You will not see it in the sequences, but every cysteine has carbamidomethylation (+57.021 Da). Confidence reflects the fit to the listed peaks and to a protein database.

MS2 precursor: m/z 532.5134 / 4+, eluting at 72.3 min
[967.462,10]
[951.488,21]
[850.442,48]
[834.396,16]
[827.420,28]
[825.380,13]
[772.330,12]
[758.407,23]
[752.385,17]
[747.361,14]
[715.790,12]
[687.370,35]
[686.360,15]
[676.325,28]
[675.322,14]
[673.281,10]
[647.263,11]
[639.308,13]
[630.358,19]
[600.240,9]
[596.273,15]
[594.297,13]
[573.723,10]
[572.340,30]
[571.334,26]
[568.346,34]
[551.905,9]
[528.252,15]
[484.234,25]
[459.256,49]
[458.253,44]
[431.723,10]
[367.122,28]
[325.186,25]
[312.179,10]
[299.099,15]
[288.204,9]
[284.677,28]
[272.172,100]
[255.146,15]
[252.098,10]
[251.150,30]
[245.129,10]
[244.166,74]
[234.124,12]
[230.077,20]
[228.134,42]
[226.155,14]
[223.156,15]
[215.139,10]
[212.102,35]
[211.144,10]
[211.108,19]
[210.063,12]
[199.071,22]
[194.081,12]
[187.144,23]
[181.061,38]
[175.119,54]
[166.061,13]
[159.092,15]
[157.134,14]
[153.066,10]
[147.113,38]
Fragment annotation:
| m/z | ion |
|---|---|
| 147.113 | y1 |
| 244.166 | y2 |
| 568.346 | y5 |
| 284.677 | y5 2+ |
| 594.297 | y10 2+ |
| 825.380 | y14 2+ |
| 596.273 | y15 3+ |
| 228.134 | b2 |
| 226.155 | y2-H2O |
| 211.108 | b2-NH3 |
| 528.252 | precursor-NH3 4+ |
| 325.186 | internal PNL |
What it could be:
#1 VQLHFDAEHEESHPNLPK - 90%
Modifications: none
Share of listed intensity explained: 23%
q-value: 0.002
Measured neutral mass: 2126.024 Da
Residues the ladder does not order: V1-Q2, F5-E8, H9-H13, P14-L16

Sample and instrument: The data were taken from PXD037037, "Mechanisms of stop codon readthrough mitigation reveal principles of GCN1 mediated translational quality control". Species in the dataset: Caenorhabditis elegans and Homo sapiens. The proteins were cleaved with trypsin. Recorded with HCD fragmentation (instrument: Q Exactive HF).